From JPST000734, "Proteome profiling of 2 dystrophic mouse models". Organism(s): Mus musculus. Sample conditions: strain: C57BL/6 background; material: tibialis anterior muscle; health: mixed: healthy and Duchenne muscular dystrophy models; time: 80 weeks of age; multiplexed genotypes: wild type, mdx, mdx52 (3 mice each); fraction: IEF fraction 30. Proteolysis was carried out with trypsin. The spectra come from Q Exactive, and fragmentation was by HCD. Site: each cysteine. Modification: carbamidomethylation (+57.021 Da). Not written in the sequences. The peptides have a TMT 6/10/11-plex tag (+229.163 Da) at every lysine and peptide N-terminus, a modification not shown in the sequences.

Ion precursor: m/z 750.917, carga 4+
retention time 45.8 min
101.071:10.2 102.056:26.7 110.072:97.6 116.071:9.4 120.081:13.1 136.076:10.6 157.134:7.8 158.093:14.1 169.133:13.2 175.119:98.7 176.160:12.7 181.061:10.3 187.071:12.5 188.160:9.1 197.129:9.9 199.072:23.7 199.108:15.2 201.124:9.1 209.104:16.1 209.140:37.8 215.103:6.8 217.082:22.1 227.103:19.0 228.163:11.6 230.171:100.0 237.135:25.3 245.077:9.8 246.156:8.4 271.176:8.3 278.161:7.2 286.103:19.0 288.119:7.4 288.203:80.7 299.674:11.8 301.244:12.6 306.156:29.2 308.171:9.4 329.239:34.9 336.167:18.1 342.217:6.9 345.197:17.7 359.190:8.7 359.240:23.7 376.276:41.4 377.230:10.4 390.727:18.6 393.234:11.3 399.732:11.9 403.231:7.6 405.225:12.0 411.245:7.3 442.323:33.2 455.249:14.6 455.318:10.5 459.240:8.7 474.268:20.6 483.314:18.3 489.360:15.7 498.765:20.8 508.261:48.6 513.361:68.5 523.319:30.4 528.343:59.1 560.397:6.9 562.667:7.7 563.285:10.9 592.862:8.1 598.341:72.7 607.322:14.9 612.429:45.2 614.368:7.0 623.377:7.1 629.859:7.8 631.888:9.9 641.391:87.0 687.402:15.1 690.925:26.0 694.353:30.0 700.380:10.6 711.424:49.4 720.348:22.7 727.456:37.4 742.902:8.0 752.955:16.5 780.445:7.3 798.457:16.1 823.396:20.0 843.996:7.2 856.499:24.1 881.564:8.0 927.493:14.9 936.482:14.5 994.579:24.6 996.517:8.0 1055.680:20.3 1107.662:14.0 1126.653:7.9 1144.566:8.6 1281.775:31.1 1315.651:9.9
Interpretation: VLAVN[Deamidated]EAGESDPAHVPEPVLVKDR
Probability: 0.99
Mods: deamidation on N5; Elemental formula: C127[13C]8H220N32[15N]2O42; Theoretical neutral mass: 2999.6333 Da; Explained intensity: 42%; Backbone bonds with an ion: 12 of 23; From protein: Titin (Ttn, A2ASS6); Position in protein: 18978-19001; Taxon: Mus musculus; Neutral mass: 2999.639 Da; Order not shown by the fragments: A7-D11, P12-H14, P18-D23
Fragment annotation:
175.119: y1 +R
1055.680: y7
528.343: y7(2+)
592.862: y8(2+) +E
1281.775: y9 +P
641.391: y9(2+)
690.925: y10(2+) +V
562.667: y13(3+) +PAH
329.239: b1 +V
442.323: b2 +L
513.361: b3 +A
612.429: b4 +V
727.456: b5 +N[Deamidated]
856.499: b6 +E
1315.651: b11
158.093: y1-NH3
301.244: a1
306.156: PAH internal
308.171: AHV internal
405.225: PAHV internal
881.564: PVLVKD internal
102.056: imm(E)
110.072: imm(H)
230.171: intact tag